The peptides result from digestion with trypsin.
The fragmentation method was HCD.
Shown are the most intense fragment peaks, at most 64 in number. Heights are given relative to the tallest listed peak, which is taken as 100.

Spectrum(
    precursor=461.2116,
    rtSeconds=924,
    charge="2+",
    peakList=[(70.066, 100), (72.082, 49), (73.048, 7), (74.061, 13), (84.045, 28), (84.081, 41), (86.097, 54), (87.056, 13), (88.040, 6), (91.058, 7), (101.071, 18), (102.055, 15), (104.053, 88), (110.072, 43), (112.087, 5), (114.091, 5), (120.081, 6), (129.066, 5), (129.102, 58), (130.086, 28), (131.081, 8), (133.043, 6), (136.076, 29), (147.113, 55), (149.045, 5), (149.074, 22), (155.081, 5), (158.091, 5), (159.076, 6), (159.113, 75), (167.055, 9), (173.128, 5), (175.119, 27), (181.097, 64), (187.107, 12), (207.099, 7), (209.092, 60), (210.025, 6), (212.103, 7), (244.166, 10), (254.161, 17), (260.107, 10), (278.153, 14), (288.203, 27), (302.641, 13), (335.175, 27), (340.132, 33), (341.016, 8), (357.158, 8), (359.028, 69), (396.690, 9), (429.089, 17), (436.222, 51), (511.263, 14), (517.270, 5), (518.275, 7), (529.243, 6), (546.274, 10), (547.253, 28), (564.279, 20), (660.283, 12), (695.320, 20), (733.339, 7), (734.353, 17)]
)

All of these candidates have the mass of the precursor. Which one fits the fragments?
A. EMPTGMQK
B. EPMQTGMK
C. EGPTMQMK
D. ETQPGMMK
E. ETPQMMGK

Option: B; peptide: EPMQTGMK. Ion matches (b and y): 3 for A, 7 for B, 3 for C, 3 for D and 3 for E.

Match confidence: confident
Matched peaks: imm P = 70.066, imm M = 104.053, b2-H2O = 209.092, y1-H2O = 129.102, y1 = 147.113, y4 = 436.222, imm K-NH3 = 84.081, b3-H2O = 340.132, imm E-H2O = 84.045, y5-NH3 = 547.253, y1-NH3 = 130.086, y3 = 335.175, y5 = 564.279, y6 = 695.320, imm Q = 101.071, a1 = 102.055, y2 = 278.153, imm T = 74.061, y5-H2O = 546.274, y7^2 = 396.690, internal-PMQ = 357.158